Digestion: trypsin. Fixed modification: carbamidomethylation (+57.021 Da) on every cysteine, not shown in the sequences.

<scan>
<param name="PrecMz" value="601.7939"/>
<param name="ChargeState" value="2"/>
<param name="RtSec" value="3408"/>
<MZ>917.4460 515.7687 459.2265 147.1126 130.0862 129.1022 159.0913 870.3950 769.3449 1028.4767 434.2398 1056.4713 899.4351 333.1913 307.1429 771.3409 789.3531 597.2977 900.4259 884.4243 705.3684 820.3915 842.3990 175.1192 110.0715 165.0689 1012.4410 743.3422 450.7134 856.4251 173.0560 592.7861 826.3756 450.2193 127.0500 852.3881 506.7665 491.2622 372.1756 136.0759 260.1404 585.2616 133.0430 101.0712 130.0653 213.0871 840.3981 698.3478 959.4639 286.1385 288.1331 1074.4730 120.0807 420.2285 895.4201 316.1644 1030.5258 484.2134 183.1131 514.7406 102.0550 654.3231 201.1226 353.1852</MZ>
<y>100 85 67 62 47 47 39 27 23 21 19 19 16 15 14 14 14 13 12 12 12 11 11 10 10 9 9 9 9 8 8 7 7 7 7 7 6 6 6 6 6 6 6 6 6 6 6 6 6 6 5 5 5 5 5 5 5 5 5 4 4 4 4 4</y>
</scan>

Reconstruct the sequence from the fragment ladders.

Precursor: m/z 601.7939; charge: 2+; neutral mass: 1201.573 Da.

y ions: C-terminus first, starting mass water plus a proton (19.018):
y1 147.1126: +128.0948 = K
y2 333.1913: +186.0787 = W
y3 434.2398: +101.0485 = T
y5 705.3684: +271.1286 = perhaps D + R (order unknown)
y6 820.3915: +115.0231 = D
y7 917.4460: +97.0545 = P
y8 1030.5258: +113.0798 = L/I
Between the last y ion and the whole peptide (MH+): 172.05 = perhaps D + G (order unknown)

Series: b; read from: N-terminus; start: a proton (1.007):
b2 173.0560: +172.0487 = perhaps D + G (order unknown)
b3 286.1385: +113.0825 = L/I
b? 654.3231: +368.1846 = a gap, not read here
b? 769.3449: +115.0218 = D
b? 870.3950: +101.0501 = T
b? 1056.4713: +186.0763 = W
Whole peptide (MH+, less water) minus the last b ion: 128.10 = K

Across the two ladders, b 654.3231 to the complement of y 705.3684: 156.10 = R

The steps fix (172.0487 Da)LPDRDTWK, where a mass stands for residues that they leave open. Mass does not tell L from I, so L stands for either.

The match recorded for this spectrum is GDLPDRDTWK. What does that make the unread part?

- GD: calculated 172.048, observed 172.0487
Its calculated mass is 1201.573 Da, and the precursor gives 1201.573.

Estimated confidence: 99%
Ions assigned: 129.1022 -> y1-H2O; 130.0862 -> y1-NH3; 147.1126 -> y1; 159.0913 -> W immonium; 173.0560 -> b2; 213.0871 -> internal-PD; 260.1404 -> internal-TW-CO; 286.1385 -> b3; 288.1331 -> internal-TW; 316.1644 -> y2-NH3; 333.1913 -> y2; 353.1852 -> y5++; 434.2398 -> y3; 450.2193 -> y7-H2O++; 450.7134 -> y7-NH3++; 459.2265 -> y7++; 484.2134 -> internal-PDRD; 506.7665 -> y8-H2O++; 515.7687 -> y8++; 585.2616 -> internal-PDRDT; 592.7861 -> p-H2O++; 654.3231 -> b6; 705.3684 -> y5; 769.3449 -> b7; 771.3409 -> internal-PDRDTW; 820.3915 -> y6; 842.3990 -> a8; 852.3881 -> b8-H2O; 870.3950 -> b8; 899.4351 -> y7-H2O; 900.4259 -> y7-NH3; 917.4460 -> y7; 1028.4767 -> a9; 1030.5258 -> y8; 1056.4713 -> b9